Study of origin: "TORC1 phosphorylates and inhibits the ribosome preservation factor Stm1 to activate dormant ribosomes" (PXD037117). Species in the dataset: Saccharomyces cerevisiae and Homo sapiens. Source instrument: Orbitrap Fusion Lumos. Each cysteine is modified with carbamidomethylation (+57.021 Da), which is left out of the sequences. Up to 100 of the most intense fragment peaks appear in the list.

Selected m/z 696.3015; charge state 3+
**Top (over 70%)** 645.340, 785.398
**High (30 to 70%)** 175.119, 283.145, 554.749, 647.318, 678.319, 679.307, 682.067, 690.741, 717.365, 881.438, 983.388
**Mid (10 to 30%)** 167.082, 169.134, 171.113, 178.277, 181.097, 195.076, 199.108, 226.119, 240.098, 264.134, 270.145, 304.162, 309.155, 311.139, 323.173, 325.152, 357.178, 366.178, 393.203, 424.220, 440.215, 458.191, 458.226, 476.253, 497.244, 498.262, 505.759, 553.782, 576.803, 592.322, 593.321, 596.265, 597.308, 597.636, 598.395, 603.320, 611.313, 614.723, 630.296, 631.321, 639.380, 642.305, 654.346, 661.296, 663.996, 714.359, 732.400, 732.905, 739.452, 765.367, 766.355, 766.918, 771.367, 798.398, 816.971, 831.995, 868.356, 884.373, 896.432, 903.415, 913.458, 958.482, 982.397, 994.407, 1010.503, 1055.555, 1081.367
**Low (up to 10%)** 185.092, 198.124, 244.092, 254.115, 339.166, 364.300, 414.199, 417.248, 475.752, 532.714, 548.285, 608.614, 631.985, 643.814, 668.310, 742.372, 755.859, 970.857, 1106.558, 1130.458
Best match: TPASTPVSGT(ph)PQAS(ph)PMIER, probability 90%; TPASTPVS(ph)GTPQAS(ph)PMIER, probability 5%
Modified residues: phosphorylation on T10 and phosphorylation on S14
Elemental formula: C81H137N23O35P2S
Monoisotopic mass: 2085.8843 Da
Neutral mass: 2085.883 Da
Peak annotations, taking the likeliest candidate:
175.12,y1
304.16,y2
417.25,y3
548.29,y4
645.34,y5
323.17,y5++
554.75,y9++
199.11,b2
270.15,b3
357.18,b4
458.23,b5
654.35,b7
798.40,b9
714.36,y6-H3PO4
785.40,y7-H3PO4
393.20,y7-H3PO4++
913.46,y8-H3PO4
994.41,y8-NH3
1010.50,y9-H3PO4
505.76,y9-H3PO4++
596.27,y10-H3PO4++
766.36,y14-H3PO4++
181.10,b2-H2O
339.17,b4-H2O
440.22,b5-H2O
881.44,b10-H3PO4
1106.56,b12-H3PO4
171.11,a2